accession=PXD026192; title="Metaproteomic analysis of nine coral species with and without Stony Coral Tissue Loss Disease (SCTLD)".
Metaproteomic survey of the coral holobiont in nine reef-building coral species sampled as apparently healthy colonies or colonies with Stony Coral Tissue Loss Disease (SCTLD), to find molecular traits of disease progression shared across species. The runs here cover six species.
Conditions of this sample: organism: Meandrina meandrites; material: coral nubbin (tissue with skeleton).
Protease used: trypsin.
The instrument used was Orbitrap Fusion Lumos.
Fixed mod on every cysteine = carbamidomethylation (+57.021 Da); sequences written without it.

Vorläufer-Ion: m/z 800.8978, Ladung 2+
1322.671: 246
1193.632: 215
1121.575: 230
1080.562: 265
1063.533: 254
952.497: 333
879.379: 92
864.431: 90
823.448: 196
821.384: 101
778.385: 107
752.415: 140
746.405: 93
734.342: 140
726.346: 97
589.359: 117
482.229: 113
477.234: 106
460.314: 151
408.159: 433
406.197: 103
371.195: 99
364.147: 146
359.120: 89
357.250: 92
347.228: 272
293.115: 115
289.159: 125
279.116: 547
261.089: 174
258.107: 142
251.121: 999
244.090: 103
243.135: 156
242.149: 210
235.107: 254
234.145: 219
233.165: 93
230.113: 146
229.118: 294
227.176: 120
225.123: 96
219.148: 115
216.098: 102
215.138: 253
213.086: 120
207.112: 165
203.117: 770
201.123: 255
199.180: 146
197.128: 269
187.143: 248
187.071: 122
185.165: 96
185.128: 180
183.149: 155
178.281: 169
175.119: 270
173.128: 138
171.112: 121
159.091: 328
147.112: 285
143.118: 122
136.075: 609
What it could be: {"FMEIQEAYEILSK": 0.99}
PTMs: none
Molecular formula: C73H113N15O23S
Calculated monoisotopic mass: 1599.7854 Da
Cleavages seen: 11 of 12
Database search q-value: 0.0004
Residues the ladder does not order: F1-M2
Fragment ions:
- 147.112: y1 +K
- 234.145: y2 +S
- 347.228: y3 +L
- 460.314: y4 +I
- 589.359: y5 +E
- 752.415: y6 +Y
- 823.448: y7 +A
- 952.497: y8 +E
- 1080.562: y9 +Q
- 1193.632: y10 +I
- 1322.671: y11 +E
- 279.116: b2 +FM
- 408.159: b3 +E
- 1063.533: y9-17
- 251.121: a2
- 173.128: internal LS-28
- 199.180: internal IL-28
- 201.123: internal LS
- 207.112: internal AY-28
- 215.138: internal EI-28
- 225.123: internal EI-18
- 227.176: internal IL
- 230.113: internal QE-28
- 235.107: internal AY
- 242.149: internal IQ
- 243.135: internal EI
- 258.107: internal QE
- 261.089: internal ME
- 293.115: internal YE
- 364.147: internal EAY
- 406.197: internal YEI
- 477.234: internal AYEI
- 136.075: immonium Y